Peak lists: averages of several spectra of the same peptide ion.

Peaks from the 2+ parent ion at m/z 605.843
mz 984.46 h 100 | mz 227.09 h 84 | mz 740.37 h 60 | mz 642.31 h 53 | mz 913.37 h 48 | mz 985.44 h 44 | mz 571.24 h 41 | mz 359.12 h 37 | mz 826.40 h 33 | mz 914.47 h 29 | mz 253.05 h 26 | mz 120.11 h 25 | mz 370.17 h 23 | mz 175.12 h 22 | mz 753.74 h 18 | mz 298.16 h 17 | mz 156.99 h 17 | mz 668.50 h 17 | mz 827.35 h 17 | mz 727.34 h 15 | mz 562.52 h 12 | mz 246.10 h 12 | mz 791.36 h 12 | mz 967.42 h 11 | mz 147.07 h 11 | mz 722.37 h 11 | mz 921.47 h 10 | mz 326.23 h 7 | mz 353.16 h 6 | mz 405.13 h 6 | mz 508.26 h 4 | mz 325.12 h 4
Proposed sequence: LLASSPAPDLAR
P(correct): 99%
Modified residues: none | Calculated mass: 1209.6717 Da | Backbone bonds with an ion: 9 of 11 | Residues whose order the peaks leave open: P8-D9
Labelled peaks: y1 at 175.12, y2 at 246.10, y3 at 359.12, y5 at 571.24, y6 at 642.31, y7++ at 370.17, y8 at 826.40, y9 at 913.37, y10 at 984.46, b2 at 227.09, b3 at 298.16, y1-H2O at 156.99, y7-NH3 at 722.37, y10-NH3 at 967.42, y8 13C at 827.35, y9 13C at 914.47, y10 13C at 985.44

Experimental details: Sample origin: Zea mays. The fragments were produced by HCD. Fragment tolerance: 0.5 m/z.